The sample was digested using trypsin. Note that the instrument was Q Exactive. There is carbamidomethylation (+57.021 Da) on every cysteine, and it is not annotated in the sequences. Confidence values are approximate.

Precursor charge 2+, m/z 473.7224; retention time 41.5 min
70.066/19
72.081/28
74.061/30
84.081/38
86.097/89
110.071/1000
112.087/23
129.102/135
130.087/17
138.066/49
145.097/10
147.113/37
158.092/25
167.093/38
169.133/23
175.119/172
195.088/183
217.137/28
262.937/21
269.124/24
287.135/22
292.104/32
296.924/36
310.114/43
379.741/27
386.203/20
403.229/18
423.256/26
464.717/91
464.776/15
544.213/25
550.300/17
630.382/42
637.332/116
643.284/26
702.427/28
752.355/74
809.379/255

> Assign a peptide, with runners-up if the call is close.
  HGDSFVER (confidence 99%)

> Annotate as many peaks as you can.
72.081 → V immonium
110.071 → H immonium
112.087 → R-NH3 immonium
158.092 → y1-NH3
167.093 → a2
175.119 → y1
195.088 → b2
287.135 → y2-NH3
292.104 → b3-H2O
310.114 → b3
386.203 → y3-NH3
403.229 → y3
464.717 → precursor-H2O++
544.213 → b5
550.300 → y4
637.332 → y5
643.284 → b6
752.355 → y6
809.379 → y7

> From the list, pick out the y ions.
y1, y3, y4, y5, y6 and y7.

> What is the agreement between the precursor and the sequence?
Error in ppm: -0.2 (calculated m/z 473.7225).